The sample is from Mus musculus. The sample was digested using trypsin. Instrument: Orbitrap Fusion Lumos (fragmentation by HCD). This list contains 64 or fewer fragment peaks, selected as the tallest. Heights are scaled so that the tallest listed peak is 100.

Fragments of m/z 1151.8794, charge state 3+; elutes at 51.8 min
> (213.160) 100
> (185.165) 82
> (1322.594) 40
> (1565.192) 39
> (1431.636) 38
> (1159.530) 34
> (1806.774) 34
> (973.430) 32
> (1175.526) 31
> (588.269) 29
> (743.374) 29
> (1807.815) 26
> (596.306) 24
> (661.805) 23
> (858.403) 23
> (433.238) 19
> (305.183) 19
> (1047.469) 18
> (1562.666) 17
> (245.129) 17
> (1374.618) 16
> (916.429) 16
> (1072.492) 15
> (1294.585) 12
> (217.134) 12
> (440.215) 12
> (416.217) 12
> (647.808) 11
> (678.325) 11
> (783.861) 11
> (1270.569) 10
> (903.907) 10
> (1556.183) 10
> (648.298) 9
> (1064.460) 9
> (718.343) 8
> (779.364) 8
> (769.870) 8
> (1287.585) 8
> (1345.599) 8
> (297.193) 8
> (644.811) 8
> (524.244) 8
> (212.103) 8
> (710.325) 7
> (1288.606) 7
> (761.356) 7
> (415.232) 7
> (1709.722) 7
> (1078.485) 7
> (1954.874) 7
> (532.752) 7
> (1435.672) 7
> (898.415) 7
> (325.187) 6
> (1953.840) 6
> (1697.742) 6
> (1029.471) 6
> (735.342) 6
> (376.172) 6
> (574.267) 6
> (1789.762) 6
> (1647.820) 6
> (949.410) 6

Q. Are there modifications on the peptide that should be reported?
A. None.

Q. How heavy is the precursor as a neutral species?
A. 3452.616 Da, calculated as (m/z − 1.00728) × 3.

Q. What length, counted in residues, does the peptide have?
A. The peptide has 31 residues.

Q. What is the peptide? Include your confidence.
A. LVLPGGIDTHTHMQFPFMGSQSVDDFYQGTK, almost certain, 99%

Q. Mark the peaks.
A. 185.165 [a2], 212.103 [internal PGG], 213.160 [b2], 217.134 [internal FP-CO], 245.129 [internal FP], 305.183 [y3], 325.187 [internal LPGG], 376.172 [internal HTH], 415.232 [y4-H2O], 416.217 [y4-NH3], 433.238 [y4], 440.215 [internal PGGID], 596.306 [y5], 743.374 [y6], 858.403 [y7], 903.907 [y16²⁺], 973.430 [y8], 1072.492 [y9], 1159.530 [y10], 1175.526 [y20²⁺], 1270.569 [y11-NH3], 1287.585 [y11], 1294.585 [y22²⁺], 1374.618 [y12], 1431.636 [y13], 1556.183 [y28-NH3²⁺], 1562.666 [y14], 1647.820 [b15], 1709.722 [y15], 1789.762 [y16-NH3], 1806.774 [y16], 1953.840 [y17]